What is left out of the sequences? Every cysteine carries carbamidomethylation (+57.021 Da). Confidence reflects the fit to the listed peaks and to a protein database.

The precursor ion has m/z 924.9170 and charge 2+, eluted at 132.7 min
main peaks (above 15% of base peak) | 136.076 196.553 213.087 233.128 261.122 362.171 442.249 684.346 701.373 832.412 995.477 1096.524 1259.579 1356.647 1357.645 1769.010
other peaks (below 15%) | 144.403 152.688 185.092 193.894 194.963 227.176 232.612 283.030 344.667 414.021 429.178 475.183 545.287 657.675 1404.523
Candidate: ETFDPYTYMPFGAGPR
Match confidence: 90%
Competing matches: -
Calculated monoisotopic mass: 1847.8189 Da
Intensity explained: 71%
Bond coverage: 6 of 15
Species: Sparus aurata
Order not shown by the fragments: E1-D4, P10-R16
Interpreted peaks: 701.373: y7; 1357.645: y12 iso1; 1356.647: y12; 832.412: y8; 1096.524: y10; 995.477: y9; 233.128: internal PY-28; 362.171: internal PYT; 261.122: internal PY; 213.087: b2-18; 1259.579: y11; 684.346: y7-17; 136.076: Imm-Y; 475.183: b4-18

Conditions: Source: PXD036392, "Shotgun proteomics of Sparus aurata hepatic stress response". The sample was taken from Sparus aurata. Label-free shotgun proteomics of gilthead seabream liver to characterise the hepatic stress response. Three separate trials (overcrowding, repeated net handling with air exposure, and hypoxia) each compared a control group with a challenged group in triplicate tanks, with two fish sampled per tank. Protease for the digest: trypsin. Data were collected on Q Exactive.